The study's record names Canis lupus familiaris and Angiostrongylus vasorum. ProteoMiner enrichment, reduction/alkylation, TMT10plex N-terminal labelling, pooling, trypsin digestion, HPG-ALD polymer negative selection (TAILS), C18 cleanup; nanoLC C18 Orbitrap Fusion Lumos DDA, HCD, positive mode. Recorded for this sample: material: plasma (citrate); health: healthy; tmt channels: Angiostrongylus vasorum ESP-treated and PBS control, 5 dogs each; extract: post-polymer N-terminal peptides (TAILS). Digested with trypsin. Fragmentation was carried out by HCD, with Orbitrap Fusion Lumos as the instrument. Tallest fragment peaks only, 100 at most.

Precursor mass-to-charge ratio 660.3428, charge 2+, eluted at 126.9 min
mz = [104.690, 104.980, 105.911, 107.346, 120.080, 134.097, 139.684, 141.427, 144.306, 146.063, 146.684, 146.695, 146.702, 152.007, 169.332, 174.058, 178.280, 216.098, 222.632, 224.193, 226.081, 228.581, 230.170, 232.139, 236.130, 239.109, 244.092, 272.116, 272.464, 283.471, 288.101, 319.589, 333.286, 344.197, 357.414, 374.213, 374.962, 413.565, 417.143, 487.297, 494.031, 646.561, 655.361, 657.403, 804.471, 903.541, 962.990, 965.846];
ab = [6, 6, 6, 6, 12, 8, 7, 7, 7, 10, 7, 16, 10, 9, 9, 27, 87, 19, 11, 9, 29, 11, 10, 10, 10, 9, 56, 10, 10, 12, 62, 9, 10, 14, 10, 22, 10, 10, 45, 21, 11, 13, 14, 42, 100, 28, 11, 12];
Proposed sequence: [+42.0106]-MNEVFGLIAAGR (confident)
Molecular formula: C58H94N16O17S; Theoretical neutral mass: 1318.6704 Da; Precursor mass error: +0.5 ppm; Share of listed intensity explained: 54%
Annotation:
Imm-F 120.080
a(1) 146.063
b(1) 174.058
int NE-28 216.098
int NE-18 226.081
y(2) 232.139
int NE 244.092
b(2) 288.101
y(4) 374.213
b(3) 417.143
y(5) 487.297
y(7) 657.403
y(8) 804.471
y(9) 903.541